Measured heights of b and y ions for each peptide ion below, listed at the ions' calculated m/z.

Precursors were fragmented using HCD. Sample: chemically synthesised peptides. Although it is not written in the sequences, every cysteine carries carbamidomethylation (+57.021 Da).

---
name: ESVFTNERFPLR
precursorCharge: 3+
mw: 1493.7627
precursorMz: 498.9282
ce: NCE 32
peakList:
  - [175.1190, 9, "y1"]
  - [217.0819, 2, "b2"]
  - [344.7163, 5, "y5^2+"]
  - [385.2558, 4, "y3"]
  - [409.2376, 2, "y6^2+"]
  - [466.2591, 13, "y7^2+"]
  - [516.7829, 67, "y8^2+"]
  - [532.3242, 3, "y4"]
  - [590.3171, 100, "y9^2+"]
  - [639.8513, 23, "y10^2+"]
  - [683.3673, 9, "y11^2+"]

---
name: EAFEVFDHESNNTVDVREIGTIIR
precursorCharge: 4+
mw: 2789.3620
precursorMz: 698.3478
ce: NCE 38
peakList:
  - [175.1190, 24, "y1"]
  - [201.0870, 9, "b2"]
  - [288.2030, 2, "y2"]
  - [348.1554, 4, "b3"]
  - [477.1980, 1, "b4"]
  - [479.2956, 3, "y8^2+"]
  - [502.3347, 1, "y4"]
  - [528.8298, 100, "y9^2+"]
  - [559.3562, 6, "y5"]
  - [586.3433, 8, "y10^2+"]
  - [635.8775, 5, "y11^2+"]
  - [651.6765, 8, "y17^3+"]
  - [672.4403, 6, "y6"]
  - [686.4014, 5, "y12^2+"]
  - [690.0188, 1, "y18^3+"]
  - [739.0416, 2, "y19^3+"]
  - [743.4229, 6, "y13^2+"]
  - [772.0644, 2, "y20^3+"]
  - [800.4443, 5, "y14^2+"]
  - [801.4828, 9, "y7"]
  - [843.9603, 25, "y15^2+"]
  - [908.4816, 19, "y16^2+"]
  - [977.0110, 9, "y17^2+"]
  - [1034.5245, 5, "y18^2+"]
  - [1056.6523, 4, "y9"]
  - [1108.0587, 3, "y19^2+"]

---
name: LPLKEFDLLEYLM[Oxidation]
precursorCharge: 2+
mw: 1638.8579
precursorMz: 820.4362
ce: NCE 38
peakList:
  - [166.0532, 100, "y1"]
  - [211.1441, 16, "b2"]
  - [279.1373, 47, "y2"]
  - [324.2282, 4, "b3"]
  - [422.2342, 2, "b7^2+"]
  - [442.2006, 3, "y3"]
  - [452.3231, 4, "b4"]
  - [478.7762, 2, "b8^2+"]
  - [581.3657, 4, "b5"]
  - [728.4341, 2, "b6"]
  - [843.4611, 8, "b7"]
  - [956.5452, 9, "b8"]
  - [1069.6292, 3, "b9"]
  - [1198.6718, 3, "b10"]

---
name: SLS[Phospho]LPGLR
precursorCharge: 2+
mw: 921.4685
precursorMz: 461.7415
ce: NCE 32
peakList:
  - [175.1190, 7, "y1"]
  - [201.1234, 14, "b2"]
  - [221.6423, 11, "y4^2+"]
  - [288.2030, 1, "y2"]
  - [345.2245, 5, "y3"]
  - [368.1217, 4, "b3"]
  - [442.2773, 100, "y4"]
  - [555.3613, 13, "y5"]
  - [722.3597, 7, "y6"]

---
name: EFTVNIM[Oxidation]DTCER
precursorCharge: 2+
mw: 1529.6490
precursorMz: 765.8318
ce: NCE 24
peakList:
  - [175.1190, 4, "y1"]
  - [277.1183, 14, "b2"]
  - [304.1616, 3, "y2"]
  - [378.1660, 19, "b3"]
  - [464.1922, 8, "y3"]
  - [470.6968, 2, "y7^2+"]
  - [477.2344, 4, "b4"]
  - [527.7183, 12, "y8^2+"]
  - [565.2399, 11, "y4"]
  - [577.2524, 9, "y9^2+"]
  - [591.2773, 5, "b5"]
  - [627.7763, 16, "y10^2+"]
  - [680.2668, 21, "y5"]
  - [701.3105, 2, "y11^2+"]
  - [704.3614, 6, "b6"]
  - [827.3022, 70, "y6"]
  - [940.3863, 34, "y7"]
  - [1054.4292, 100, "y8"]
  - [1153.4977, 23, "y9"]
  - [1254.5453, 19, "y10"]

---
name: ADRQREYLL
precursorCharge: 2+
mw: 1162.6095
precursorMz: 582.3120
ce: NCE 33
peakList:
  - [132.1019, 14, "y1"]
  - [245.1860, 14, "y2"]
  - [314.1697, 7, "b5^2+"]
  - [378.6910, 21, "b6^2+"]
  - [460.2227, 14, "b7^2+"]
  - [489.2800, 100, "y7^2+"]
  - [516.7647, 14, "b8^2+"]
  - [821.4516, 14, "y6"]

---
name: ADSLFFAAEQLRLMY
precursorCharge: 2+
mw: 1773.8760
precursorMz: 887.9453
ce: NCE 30
peakList:
  - [182.0812, 11, "y1"]
  - [187.0713, 15, "b2"]
  - [274.1034, 64, "b3"]
  - [313.1216, 19, "y2"]
  - [387.1874, 30, "b4"]
  - [426.2057, 3, "y3"]
  - [534.2559, 27, "b5"]
  - [582.3068, 50, "y4"]
  - [675.3461, 17, "b12^2+"]
  - [681.3243, 12, "b6"]
  - [694.8552, 1, "y11^2+"]
  - [695.3909, 28, "y5"]
  - [731.8881, 3, "b13^2+"]
  - [752.3614, 11, "b7"]
  - [823.4495, 30, "y6"]
  - [952.4921, 44, "y7"]
  - [1023.5292, 78, "y8"]
  - [1080.4996, 2, "b10"]
  - [1094.5663, 100, "y9"]
  - [1193.5837, 2, "b11"]
  - [1241.6348, 99, "y10"]
  - [1349.6848, 16, "b12"]
  - [1388.7031, 50, "y11"]
  - [1462.7689, 12, "b13"]
  - [1501.7872, 3, "y12"]
  - [1588.8192, 1, "y13"]
  - [1593.8093, 1, "b14"]